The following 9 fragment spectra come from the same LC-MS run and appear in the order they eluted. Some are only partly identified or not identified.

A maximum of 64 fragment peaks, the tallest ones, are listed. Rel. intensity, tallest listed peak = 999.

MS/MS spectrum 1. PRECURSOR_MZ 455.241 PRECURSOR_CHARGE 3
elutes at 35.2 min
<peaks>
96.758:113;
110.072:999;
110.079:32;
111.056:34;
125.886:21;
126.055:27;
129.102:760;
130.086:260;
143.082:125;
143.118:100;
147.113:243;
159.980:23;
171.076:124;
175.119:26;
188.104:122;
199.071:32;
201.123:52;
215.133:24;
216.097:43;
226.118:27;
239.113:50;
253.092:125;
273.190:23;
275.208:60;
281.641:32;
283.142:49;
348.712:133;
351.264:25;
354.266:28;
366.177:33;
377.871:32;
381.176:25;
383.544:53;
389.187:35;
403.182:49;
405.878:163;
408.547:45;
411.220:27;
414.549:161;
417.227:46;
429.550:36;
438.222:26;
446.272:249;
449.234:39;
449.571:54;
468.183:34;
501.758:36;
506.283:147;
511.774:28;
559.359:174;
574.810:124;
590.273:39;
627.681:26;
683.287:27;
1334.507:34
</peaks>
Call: NTHDISHLGNKK
Probability correct: 0.99
Protein match: Myb-like domain-containing protein (TRIADDRAFT_51630, B3RK55)
Explained peaks: 110.072 imm(H), 129.102 y1-H2O, 130.086 y1-NH3, 147.113 y1, 188.104 a2, 199.071 b2-NH3, 201.123 internal IS, 216.097 b2, 239.113 internal TH, 253.092 internal HD, 275.208 y2, 348.712 y6++, 366.177 internal HDI, 383.544 y10+++, 403.182 b7++, 417.227 y11+++, 446.272 y4, 449.234 precursor-H2O+++, 449.571 precursor-H2O+++ isotope, 468.183 b4, 506.283 y9++, 559.359 y5, 574.810 y10++

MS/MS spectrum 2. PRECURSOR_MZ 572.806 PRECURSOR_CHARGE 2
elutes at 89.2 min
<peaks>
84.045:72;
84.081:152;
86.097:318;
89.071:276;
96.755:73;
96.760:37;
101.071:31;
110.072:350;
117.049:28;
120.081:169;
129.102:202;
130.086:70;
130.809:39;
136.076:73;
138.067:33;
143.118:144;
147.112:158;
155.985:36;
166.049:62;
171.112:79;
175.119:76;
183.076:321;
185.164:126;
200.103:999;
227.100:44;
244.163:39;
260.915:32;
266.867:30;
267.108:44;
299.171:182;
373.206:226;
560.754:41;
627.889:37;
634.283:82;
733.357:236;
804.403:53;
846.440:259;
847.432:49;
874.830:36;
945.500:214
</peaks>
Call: AQVIVC[+57.0215]TPEK
Probability correct: 0.99
Protein match: U5 small nuclear ribonucleoprotein 200 kDa helicase (TRIADDRAFT_51100, B3SBW2)
Explained peaks: 84.045 imm(E-H2O), 84.081 imm(K-NH3), 86.097 imm(L/I), 101.071 imm(Q), 129.102 y1-H2O, 130.086 y1-NH3, 147.112 y1, 183.076 b2-NH3, 200.103 b2, 227.100 internal PE, 299.171 b3, 373.206 y3, 634.283 y5, 733.357 y6, 846.440 y7, 945.500 y8

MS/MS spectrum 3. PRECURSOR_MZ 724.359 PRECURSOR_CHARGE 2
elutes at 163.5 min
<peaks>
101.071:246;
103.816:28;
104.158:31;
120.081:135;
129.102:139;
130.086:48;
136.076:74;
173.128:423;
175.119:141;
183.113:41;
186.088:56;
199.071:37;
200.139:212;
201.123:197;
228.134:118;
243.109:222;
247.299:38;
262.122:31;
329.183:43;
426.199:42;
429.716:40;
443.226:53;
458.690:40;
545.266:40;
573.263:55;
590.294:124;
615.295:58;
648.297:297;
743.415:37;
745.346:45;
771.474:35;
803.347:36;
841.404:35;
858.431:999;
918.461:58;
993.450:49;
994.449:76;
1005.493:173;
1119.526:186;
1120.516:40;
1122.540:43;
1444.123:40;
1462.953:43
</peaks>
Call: SLQNFPIGGETER
Probability correct: 0.99
Protein match: fumarate hydratase (TRIADDRAFT_61292, B3SAK5)
Explained peaks: 101.071 imm(Q), 120.081 imm(F), 173.128 a2, 175.119 y1, 183.113 b2-H2O, 201.123 b2, 228.134 internal IGG, 243.109 internal QN, 329.183 b3, 426.199 b4-NH3, 429.716 y8++, 443.226 b4, 573.263 b5-NH3, 590.294 b5, 615.295 y11-H2O++, 648.297 y6, 841.404 y8-NH3, 858.431 y8, 1005.493 y9, 1119.526 y10

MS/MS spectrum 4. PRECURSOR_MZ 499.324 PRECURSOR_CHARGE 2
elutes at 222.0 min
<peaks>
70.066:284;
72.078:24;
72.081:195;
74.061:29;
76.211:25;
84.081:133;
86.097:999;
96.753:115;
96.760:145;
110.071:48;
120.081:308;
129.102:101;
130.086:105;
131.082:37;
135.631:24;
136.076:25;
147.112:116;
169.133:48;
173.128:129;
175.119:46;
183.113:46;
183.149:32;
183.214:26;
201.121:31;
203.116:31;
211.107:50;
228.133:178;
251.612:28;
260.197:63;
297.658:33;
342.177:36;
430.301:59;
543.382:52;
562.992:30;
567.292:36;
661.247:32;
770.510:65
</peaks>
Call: LNNLIGILK
Probability correct: 0.99
Protein match: 3-hydroxyisobutyryl-CoA hydrolase, mitochondrial (TRIADDRAFT_30551, B3S7F3)
Explained peaks: 84.081 imm(K-NH3), 86.097 imm(L/I), 129.102 y1-H2O, 130.086 y1-NH3, 147.112 y1, 211.107 b2-NH3, 228.133 b2, 260.197 y2, 342.177 b3, 430.301 y4, 543.382 y5, 770.510 y7

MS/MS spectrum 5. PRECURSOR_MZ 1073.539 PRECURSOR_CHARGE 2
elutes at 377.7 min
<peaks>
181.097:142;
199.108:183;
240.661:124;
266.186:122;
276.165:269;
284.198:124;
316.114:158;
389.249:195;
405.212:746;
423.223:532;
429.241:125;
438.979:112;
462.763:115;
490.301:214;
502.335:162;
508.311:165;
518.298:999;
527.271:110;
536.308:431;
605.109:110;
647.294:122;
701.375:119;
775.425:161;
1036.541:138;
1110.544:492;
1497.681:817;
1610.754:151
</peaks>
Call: [-17.0265]-QLPTIISDNAGYDSADLITR
Probability correct: 0.90
Protein match: T-complex protein 1 subunit beta (TRIADDRAFT_61824, B3SC24)
Explained peaks: 181.097 internal PT-H2O, 199.108 internal PT, 276.165 y2, 389.249 y3, 405.212 b4-H2O, 423.223 b4, 502.335 y4, 508.311 a5, 518.298 b5-H2O, 536.308 b5, 775.425 y7, 1036.541 b10, 1110.544 y10, 1497.681 y14, 1610.754 y15

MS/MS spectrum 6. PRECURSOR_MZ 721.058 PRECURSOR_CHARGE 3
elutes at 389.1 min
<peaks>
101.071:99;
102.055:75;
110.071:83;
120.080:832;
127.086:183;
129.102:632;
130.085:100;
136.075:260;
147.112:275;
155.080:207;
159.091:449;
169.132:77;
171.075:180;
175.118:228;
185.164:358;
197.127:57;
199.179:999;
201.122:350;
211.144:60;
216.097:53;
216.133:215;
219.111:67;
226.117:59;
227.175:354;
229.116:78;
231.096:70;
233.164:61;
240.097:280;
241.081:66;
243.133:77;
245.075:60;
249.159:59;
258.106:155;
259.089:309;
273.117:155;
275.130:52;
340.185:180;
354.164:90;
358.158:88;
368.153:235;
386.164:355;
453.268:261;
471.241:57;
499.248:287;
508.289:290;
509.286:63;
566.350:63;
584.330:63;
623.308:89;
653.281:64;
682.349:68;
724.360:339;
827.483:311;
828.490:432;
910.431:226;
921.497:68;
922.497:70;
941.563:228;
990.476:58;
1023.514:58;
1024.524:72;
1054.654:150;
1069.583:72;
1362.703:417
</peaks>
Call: ILEDLSKPELLWTDYGLR
Probability correct: 0.99
Protein match: Mannosyl-oligosaccharide glucosidase (TRIADDRAFT_19077, B3RIA9)
Explained peaks: 102.055 imm(E), 136.075 imm(Y), 159.091 imm(W), 175.118 y1, 199.179 a2, 227.175 b2, 340.185 internal PEL, 354.164 y6-NH3++, 358.158 internal LED, 453.268 internal PELL, 471.241 b4, 508.289 y4, 584.330 b5, 623.308 y5, 724.360 y6, 910.431 y7, 1023.514 y8, 1024.524 y17++, 1362.703 y11

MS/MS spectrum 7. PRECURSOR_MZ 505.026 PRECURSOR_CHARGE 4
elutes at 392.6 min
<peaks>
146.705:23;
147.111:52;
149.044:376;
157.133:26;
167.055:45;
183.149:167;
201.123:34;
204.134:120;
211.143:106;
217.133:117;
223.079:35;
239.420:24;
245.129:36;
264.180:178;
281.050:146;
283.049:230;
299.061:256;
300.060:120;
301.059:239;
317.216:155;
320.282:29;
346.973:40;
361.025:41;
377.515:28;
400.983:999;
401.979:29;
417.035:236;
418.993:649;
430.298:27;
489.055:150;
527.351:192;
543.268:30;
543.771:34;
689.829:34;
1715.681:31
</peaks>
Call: ALDHKFEPFYEIPILGK
Probability correct: 0.90
Protein match: Nucleoside phosphorylase domain-containing protein (TRIADDRAFT_31186, B3S8H0)
Explained peaks: 147.111 y1, 157.133 a2, 204.134 y2, 264.180 y5++, 317.216 y3, 430.298 y4, 527.351 y5, 543.268 b9++, 543.771 b9++ isotope

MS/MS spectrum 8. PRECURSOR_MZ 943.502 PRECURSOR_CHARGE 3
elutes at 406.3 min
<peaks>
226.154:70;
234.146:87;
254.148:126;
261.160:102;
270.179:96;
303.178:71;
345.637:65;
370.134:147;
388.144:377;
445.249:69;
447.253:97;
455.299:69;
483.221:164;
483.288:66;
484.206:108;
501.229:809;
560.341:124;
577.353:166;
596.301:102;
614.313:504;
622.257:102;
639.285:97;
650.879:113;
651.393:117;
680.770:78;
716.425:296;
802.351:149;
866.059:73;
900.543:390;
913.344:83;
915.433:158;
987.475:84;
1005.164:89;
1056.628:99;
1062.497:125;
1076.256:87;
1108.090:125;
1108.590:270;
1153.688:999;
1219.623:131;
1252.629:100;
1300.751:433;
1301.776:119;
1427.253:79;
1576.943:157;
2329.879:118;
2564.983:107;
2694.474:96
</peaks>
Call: DGSQIIPGQGNNAYIFPGVALGVIAAASK
Probability correct: 0.90
Protein match: Malic enzyme (TRIADDRAFT_50795, B3S6Z9)
Explained peaks: 234.146 y2, 254.148 internal PGV, 261.160 internal IF, 270.179 internal LGV, 370.134 b4-H2O, 388.144 b4, 447.253 y5, 483.221 b5-H2O, 484.206 b5-NH3, 501.229 b5, 560.341 y6, 577.353 y13++, 596.301 b6-H2O, 614.313 b6, 650.879 y14++, 716.425 y8, 900.543 y10, 1056.628 y12, 1108.090 y23++, 1108.590 y23++ isotope, 1153.688 y13, 1300.751 y14

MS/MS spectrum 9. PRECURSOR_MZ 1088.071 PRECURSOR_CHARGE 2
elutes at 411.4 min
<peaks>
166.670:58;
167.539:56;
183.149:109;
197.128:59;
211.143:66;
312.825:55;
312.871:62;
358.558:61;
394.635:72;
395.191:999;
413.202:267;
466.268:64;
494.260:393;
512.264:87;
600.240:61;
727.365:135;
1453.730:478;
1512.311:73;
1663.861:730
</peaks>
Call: [-17.0265]-QSITVPIPEDISLYQFVSR
Probability correct: 0.60
Explained peaks: 183.149 internal PI-CO, 197.128 internal VP, 211.143 internal PI, 395.191 b4-H2O, 413.202 b4, 494.260 b5-H2O, 512.264 b5, 727.365 y12++, 1453.730 y12, 1663.861 y14

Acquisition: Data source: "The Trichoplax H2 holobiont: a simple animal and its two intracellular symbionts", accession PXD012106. Origin (species): Trichoplax sp. H2. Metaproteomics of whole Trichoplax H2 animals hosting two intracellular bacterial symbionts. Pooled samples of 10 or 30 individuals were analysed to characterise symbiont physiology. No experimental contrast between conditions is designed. Sample conditions: material: whole animals. Cleavage enzyme: trypsin. Instrument: Q Exactive; fragmentation: HCD.